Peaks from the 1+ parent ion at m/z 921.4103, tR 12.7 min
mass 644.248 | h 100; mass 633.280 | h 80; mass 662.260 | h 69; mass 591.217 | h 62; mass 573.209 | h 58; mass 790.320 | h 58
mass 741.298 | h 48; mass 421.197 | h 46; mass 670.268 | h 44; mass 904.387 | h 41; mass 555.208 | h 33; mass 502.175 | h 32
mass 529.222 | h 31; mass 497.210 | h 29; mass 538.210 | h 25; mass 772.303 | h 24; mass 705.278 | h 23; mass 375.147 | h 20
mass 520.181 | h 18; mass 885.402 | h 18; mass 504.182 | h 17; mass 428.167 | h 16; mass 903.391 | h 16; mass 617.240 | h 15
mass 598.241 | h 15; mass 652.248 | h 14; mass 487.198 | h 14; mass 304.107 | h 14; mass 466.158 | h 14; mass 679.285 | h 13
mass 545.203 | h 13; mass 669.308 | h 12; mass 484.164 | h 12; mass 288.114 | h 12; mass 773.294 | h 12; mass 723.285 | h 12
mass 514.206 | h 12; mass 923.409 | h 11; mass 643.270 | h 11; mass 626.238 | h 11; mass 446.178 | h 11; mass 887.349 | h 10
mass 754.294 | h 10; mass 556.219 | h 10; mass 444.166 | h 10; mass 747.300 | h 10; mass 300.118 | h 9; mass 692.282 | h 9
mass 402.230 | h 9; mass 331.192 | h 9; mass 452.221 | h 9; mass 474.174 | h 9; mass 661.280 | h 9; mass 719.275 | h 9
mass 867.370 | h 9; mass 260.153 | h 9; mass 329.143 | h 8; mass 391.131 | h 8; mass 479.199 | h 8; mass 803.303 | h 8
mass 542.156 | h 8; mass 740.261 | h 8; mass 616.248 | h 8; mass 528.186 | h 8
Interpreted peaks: {"b7-H2O": 644.248, "b7": 662.260, "b6": 591.217, "b6-H2O": 573.209, "b8": 790.320, "precursor-NH3": 904.387, "b5-H2O": 502.175, "b8-H2O": 772.303, "int. SSEA": 375.147, "b5": 520.181, "precursor-H2O": 903.391, "b3": 304.107, "int. SEA": 288.114, "b8-NH3": 773.294, "y4": 402.230, "y3": 331.192, "y2": 260.153, "b4": 391.131}
Peptide call: SESSEAAQL
Assignment confidence: 99%
Chemical formula: C36H60N10O18
Theoretical neutral mass: 920.4087 Da
Error: -6.2 ppm
Protein's organism: Homo sapiens
Neutral mass: 920.403 Da
Order taken from the database: S1-S3
Likely also present: SSDPDPAAY, 1+, precursor 922.37. Ions: y4 421.197, y6 633.280, b7 670.268, b8 741.298

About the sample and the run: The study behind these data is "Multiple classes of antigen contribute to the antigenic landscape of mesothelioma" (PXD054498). The sample is from Homo sapiens. Recorded for this sample: material: pleural effusion cells; clinical group: epithelioid malignant pleural mesothelioma; extract: HLA class I peptides (W6/32 immunoprecipitation). Proteolytic digestion was not part of the sample preparation. Instrument for these spectra: Bruker Daltonics timsTOF series.